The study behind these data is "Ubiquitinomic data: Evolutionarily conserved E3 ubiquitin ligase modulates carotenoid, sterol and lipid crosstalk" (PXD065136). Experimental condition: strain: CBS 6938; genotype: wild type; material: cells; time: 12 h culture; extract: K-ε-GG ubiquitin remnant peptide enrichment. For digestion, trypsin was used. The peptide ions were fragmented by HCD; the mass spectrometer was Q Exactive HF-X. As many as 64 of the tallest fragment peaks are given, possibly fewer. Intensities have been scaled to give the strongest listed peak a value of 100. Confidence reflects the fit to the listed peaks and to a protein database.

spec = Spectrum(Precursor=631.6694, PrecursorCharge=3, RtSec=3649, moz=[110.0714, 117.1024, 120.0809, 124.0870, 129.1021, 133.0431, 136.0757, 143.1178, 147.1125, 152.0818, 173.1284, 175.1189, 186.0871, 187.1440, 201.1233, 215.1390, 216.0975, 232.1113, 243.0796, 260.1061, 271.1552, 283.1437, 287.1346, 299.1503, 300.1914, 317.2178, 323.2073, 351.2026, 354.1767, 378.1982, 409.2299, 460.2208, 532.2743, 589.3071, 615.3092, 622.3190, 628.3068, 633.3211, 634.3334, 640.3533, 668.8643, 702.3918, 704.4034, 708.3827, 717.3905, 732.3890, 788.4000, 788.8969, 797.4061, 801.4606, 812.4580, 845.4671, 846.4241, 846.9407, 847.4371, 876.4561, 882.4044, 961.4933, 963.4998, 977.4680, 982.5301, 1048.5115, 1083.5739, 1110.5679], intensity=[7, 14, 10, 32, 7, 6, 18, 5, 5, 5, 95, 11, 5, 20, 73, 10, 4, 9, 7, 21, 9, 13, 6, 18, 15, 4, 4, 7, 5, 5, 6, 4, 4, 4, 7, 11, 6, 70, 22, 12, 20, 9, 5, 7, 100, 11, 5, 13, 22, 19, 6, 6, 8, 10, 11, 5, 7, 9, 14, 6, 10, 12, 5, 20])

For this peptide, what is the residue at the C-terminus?
K, lysine.

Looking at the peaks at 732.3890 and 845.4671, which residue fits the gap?
The gap amounts to 113.0781; the matching residue is leucine or isoleucine (L/I) at residue mass 113.0841.

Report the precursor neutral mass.
Applying (m/z − 1.00728) × 3 yields 1891.986 Da.

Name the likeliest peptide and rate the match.
TVVC[+57.0215]PGPVTHLVPGTGSSK
Posterior probability: 99%

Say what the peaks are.
* 147.1125 = y1
* 378.1982 = y4
* 633.3211 = y7
* 732.3890 = y8
* 845.4671 = y9
* 982.5301 = y10
* 1083.5739 = y11
* 640.3533 = y13++
* 668.8643 = y14++
* 717.3905 = y15++
* 797.4061 = y16++
* 846.9407 = y17++
* 201.1233 = b2
* 300.1914 = b3
* 460.2208 = b4
* 129.1021 = y1-H2O
* 615.3092 = y7-H2O
* 708.3827 = y15-H2O++
* 788.4000 = y16-H2O++
* 788.8969 = y16-NH3++
* 173.1284 = a2
* 216.0975 = internal GTG
* 232.1113 = internal VC[+57.0215]-CO
* 260.1061 = internal VC[+57.0215]
* 351.2026 = internal PGPV
* 589.3071 = internal PGPVTH
* 110.0714 = imm. H
* 133.0431 = imm. C(cam)
* 847.4371 = y17++ isotope

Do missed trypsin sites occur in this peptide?
No missed sites.

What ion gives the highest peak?
The ion y15++ accounts for m/z 717.3905: the last 15 residues (PGPVTHLVPGTGSSK), charge 2+.